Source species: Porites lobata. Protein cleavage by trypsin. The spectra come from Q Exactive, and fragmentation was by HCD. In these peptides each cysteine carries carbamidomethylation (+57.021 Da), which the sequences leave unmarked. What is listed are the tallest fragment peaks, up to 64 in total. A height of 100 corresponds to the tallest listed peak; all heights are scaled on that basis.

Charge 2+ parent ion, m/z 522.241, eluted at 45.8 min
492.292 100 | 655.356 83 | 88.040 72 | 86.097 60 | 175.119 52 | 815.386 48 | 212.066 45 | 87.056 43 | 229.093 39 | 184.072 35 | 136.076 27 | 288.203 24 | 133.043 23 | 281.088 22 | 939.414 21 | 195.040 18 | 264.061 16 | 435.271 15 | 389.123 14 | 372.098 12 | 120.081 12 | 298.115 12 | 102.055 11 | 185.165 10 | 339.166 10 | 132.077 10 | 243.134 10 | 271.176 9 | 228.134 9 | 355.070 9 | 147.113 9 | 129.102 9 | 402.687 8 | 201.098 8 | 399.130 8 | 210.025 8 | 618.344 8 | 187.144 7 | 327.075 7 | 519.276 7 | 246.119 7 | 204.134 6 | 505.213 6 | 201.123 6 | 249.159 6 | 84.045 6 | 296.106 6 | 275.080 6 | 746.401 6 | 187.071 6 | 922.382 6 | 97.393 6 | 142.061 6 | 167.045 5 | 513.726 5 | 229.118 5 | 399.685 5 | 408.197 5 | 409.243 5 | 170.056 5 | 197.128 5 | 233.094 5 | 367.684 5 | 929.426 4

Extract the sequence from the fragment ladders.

The neutral mass calculated from the precursor m/z 522.241 and charge 2+ is 1042.467 Da.

y ladder, starting at 19.018 for water plus a proton, read from the C-terminus:
y1 175.119: +156.101 = R
y2 288.203: +113.084 = L/I
y3 435.271: +147.068 = F
y4 492.292: +57.021 = G
y5 655.356: +163.064 = Y
y6 815.386: +160.030 = C(+57.02)
y7 929.426: +114.040 = N
Gap between the last y ion and the whole peptide (MH+): 114.05 = N

In the b series, reading runs from the N-terminus and begins at a proton (1.007):
b2 229.093: +228.086 = a mass that would fit M + P, or N + N
b3 389.123: +160.030 = C(+57.02)

matched_peptide = NNCYGFIR; calculated_mass = 1042.465 Da. Telling L from I takes more than these masses.

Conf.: 0.99
Interpreted peaks: 492.292 y4; 655.356 y5; 86.097 imm(L/I); 175.119 y1; 815.386 y6; 212.066 b2-17; 87.056 a1; 229.093 b2; 136.076 imm(Y); 288.203 y2; 133.043 imm(C(cam)); 435.271 y3; 389.123 b3; 372.098 b3-17; 120.081 imm(F); 271.176 y2-17; 201.098 a2; 275.080 internal NC; 513.726 p-17^2; 399.685 y6-17^2; 408.197 y6^2; 929.426 y7